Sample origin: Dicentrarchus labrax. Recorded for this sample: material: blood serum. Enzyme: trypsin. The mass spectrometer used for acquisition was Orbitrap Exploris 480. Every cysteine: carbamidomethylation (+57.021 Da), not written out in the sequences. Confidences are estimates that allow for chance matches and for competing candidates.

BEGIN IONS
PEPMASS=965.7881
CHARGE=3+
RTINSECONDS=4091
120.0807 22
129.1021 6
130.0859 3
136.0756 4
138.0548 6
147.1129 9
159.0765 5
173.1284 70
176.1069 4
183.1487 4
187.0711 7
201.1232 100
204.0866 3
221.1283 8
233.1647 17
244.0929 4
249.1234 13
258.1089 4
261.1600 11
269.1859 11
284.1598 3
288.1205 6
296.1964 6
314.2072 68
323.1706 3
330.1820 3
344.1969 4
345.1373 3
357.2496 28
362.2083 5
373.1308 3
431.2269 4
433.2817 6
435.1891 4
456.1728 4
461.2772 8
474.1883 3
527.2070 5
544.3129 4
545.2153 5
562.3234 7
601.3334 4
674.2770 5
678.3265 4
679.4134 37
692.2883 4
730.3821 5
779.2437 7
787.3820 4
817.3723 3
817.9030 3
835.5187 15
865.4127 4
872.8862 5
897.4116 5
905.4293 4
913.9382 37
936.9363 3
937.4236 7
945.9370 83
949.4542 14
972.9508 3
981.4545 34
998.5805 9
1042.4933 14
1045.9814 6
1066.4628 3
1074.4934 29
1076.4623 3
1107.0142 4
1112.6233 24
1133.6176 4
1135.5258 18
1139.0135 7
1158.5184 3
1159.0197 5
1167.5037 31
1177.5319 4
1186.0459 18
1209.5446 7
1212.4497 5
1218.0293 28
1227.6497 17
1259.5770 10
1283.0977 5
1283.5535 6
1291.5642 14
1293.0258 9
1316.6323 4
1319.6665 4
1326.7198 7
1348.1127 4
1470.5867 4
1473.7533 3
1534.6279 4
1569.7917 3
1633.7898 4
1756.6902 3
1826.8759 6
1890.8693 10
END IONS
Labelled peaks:
147.1129	y1 +K
357.2496	y3 +PL
679.4134	y6 +PPQ
835.5187	y7 +R
998.5805	y8 +Y
1112.6233	y9 +N
1227.6497	y10 +D
1326.7198	y11 +V
1473.7533	y12 +M(ox)
1633.7898	y13 +C
897.4116	y14++ +C
1890.8693	y15 +P
945.9370	y15++
981.4545	y16++ +A
1045.9814	y17++ +E
1074.4934	y18++ +G
1139.0135	y19++ +E
1291.5642	y22++ +FTG
1348.1127	y23++ +L
201.1232	b2 +SL
314.2072	b3 +L
461.2772	b4 +F
562.3234	b5 +T
129.1021	y1-H2O
130.0859	y1-NH3
1569.7917	y13-CH4SO
865.4127	y14-CH4SO++
1826.8759	y15-CH4SO
913.9382	y15-CH4SO++
936.9363	y15-H2O++
937.4236	y15-NH3++
949.4542	y16-CH4SO++
972.9508	y16-NH3++
1042.4933	y18-CH4SO++
1107.0142	y19-CH4SO++
1158.5184	y20-H2O++
1159.0197	y20-NH3++
1209.5446	y21-NH3++
1259.5770	y22-CH4SO++
296.1964	b3-H2O
544.3129	b5-H2O
601.3334	b6-H2O
730.3821	b7-H2O
173.1284	a2
433.2817	a4
159.0765	TG internal
187.0711	GE internal
221.1283	FT-CO internal
233.1647	LF-CO internal
244.0929	GEG internal
249.1234	FT internal
258.1089	GEA internal
261.1600	LF internal
288.1205	TGE internal
323.1706	PPQ internal
344.1969	LFT-H2O internal
362.2083	LFT internal
435.1891	FTGE internal
120.0807	imm. F
136.0756	imm. Y
Best hit: SLLFTGEGEAPCCM(ox)VDNYRPPQPLK
Probability correct: 99%
Other contenders: none
Modifications: oxidation on M14 | Calculated monoisotopic mass: 2894.3401 Da | Mass error: +0.8 ppm | Intensity explained: 78% | From protein: Carbonic anhydrase (cahz, A0A8P4KG53) | Species: Dicentrarchus labrax | Order not fixed by the main ion series: S1-L2, P20-Q22, P23-L24